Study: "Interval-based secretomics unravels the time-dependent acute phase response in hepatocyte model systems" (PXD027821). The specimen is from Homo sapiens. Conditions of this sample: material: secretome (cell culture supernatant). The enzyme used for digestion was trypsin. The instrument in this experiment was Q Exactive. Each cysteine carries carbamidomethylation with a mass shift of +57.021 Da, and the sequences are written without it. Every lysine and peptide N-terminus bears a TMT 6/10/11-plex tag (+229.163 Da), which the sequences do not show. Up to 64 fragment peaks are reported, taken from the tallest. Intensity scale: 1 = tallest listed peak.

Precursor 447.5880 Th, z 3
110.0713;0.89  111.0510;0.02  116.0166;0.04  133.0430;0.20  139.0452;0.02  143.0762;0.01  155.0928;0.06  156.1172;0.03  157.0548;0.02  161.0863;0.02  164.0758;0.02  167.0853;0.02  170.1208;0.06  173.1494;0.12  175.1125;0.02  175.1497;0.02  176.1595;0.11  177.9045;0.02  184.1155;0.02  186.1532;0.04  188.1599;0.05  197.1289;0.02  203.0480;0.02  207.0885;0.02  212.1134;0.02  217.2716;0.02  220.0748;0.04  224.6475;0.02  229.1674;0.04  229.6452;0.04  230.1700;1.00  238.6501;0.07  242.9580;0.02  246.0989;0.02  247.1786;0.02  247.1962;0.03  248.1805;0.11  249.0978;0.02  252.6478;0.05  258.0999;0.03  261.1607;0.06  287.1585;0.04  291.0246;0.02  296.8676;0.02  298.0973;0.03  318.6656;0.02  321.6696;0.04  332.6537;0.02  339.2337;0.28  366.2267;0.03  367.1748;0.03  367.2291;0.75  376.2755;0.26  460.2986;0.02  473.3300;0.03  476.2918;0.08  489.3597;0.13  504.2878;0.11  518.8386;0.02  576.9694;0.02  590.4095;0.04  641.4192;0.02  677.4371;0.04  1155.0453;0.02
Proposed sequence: HHCSTLK (98%)
Formula: C52[13C]8H99N15[15N]2O15S
Monoisotopic mass: 1339.7436 Da
Explained intensity: 71%
Bond coverage: 6 of 6
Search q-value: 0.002
Protein match: Aldehyde oxidase (AOX1, Q06278)
Protein positions: 560-566
Organism: Homo sapiens
Observed mass: 1339.742 Da
Ion assignments:
230.1700,intact tag
110.0713,imm H
367.2291,b1
339.2337,a1
376.2755,y1
133.0430,imm C(cam)
489.3597,y2
504.2878,b2
476.2918,a2
252.6478,b2 2+
677.4371,y4
590.4095,y3
298.0973,int HC
367.1748,b4-H2O 2+
184.1155,b1 2+